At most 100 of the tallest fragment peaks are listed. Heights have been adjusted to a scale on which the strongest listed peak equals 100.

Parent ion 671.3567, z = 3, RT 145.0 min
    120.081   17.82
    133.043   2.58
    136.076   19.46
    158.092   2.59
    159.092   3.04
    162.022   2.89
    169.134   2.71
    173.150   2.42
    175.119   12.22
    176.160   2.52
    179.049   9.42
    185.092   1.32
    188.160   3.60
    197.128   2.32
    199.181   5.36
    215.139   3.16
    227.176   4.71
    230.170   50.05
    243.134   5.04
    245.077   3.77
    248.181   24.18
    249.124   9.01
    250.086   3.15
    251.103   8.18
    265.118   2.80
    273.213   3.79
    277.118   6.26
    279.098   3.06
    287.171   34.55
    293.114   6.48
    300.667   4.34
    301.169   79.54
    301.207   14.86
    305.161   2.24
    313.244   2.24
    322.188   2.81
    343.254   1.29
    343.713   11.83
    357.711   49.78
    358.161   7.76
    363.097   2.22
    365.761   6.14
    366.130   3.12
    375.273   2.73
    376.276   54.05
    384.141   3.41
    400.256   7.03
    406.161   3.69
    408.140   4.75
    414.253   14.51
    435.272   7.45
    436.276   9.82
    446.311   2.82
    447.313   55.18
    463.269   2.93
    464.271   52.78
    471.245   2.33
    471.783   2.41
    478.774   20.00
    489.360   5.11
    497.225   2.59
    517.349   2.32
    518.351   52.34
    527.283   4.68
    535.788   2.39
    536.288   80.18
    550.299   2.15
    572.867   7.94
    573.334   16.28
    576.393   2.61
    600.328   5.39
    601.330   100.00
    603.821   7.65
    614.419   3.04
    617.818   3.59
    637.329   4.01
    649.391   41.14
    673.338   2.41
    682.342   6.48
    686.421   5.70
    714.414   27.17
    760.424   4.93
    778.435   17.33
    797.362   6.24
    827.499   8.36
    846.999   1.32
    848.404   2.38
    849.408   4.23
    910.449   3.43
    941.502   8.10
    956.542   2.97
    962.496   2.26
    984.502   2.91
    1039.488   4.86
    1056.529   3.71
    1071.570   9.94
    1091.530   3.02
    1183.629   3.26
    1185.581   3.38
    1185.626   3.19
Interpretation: [+229.1629]-AYHLLEDYEMAAK[+229.1629]
Estimated confidence: 99%
Modifications: a TMT 6/10/11-plex tag on the N-terminus and a TMT 6/10/11-plex tag on K13 | Formula: C86[13C]8H144N18[15N]2O26S | Precursor error: -0.4 ppm | Matched intensity: 75% | Cleavages seen: 12 of 12 | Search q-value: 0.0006 | Source protein: N-alpha-acetyltransferase 15, NatA auxiliary subunit (NAA15, Q9BXJ9) | Organism: Homo sapiens | Peptide ends: one end was not made by the enzyme | Stretches of unproven order: none
Assignments: [(136.076, "immonium Y"), (199.181, "int LL-CO"), (215.139, "int LE-CO"), (227.176, "int LL"), (230.170, "intact tag"), (243.134, "int LE"), (245.077, "int ED"), (251.103, "int DY-CO"), (265.118, "int YE-CO"), (273.213, "a1"), (279.098, "int DY"), (293.114, "int YE"), (301.169, "b3 2+"), (301.207, "b1"), (357.711, "b4 2+"), (358.161, "int LED"), (376.276, "y1"), (408.140, "int EDY"), (414.253, "b5 2+"), (436.276, "a2"), (447.313, "y2"), (464.271, "b2"), (471.245, "int LLED"), (478.774, "b6 2+"), (518.351, "y3"), (527.283, "b7-H2O 2+"), (536.288, "b7 2+"), (573.334, "a3"), (601.330, "b3"), (617.818, "b8 2+"), (649.391, "y4"), (673.338, "b9-H2O 2+"), (682.342, "b9 2+"), (686.421, "a4"), (714.414, "b4"), (760.424, "y5-H2O"), (778.435, "y5"), (827.499, "b5"), (941.502, "y6"), (956.542, "b6"), (1039.488, "y7-NH3"), (1056.529, "y7"), (1071.570, "b7")]

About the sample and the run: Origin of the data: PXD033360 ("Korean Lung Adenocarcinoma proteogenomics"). The sample originates from Homo sapiens. The digestion used trypsin. Instrument = Q Exactive; fragmentation = HCD.